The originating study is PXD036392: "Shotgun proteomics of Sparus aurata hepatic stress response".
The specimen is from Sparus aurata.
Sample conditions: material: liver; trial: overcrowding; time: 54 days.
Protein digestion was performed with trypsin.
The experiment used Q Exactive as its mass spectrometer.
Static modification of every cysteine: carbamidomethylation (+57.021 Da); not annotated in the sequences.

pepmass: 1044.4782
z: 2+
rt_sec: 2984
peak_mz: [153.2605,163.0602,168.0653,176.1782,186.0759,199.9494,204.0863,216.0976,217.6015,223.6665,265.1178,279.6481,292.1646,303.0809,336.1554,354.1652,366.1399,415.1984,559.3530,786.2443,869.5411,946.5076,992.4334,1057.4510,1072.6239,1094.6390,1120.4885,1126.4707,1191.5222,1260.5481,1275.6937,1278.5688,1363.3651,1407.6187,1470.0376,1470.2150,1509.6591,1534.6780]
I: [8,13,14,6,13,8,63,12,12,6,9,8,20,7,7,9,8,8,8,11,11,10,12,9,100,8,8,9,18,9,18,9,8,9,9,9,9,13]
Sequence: GEYKPSGSADQASQQSLYTA (highly likely)
Modifications: none
Elemental formula: C88H134N24O35
Monoisotopic mass: 2086.9443 Da
Precursor mass error: -1.2 ppm
Explained intensity: 16%
Bond coverage: 6 of 19
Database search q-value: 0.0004
Protein match: Fructose-bisphosphate aldolase B (aldob, P53447)
Organism: Sparus aurata
Measured neutral mass: 2086.942 Da
Peak annotations: b12 (1191.5222); b15 (1534.6780); b10 (992.4334); b13 (1278.5688); b13-H2O (1260.5481); y3 (354.1652); b11 (1120.4885); y3-H2O (336.1554)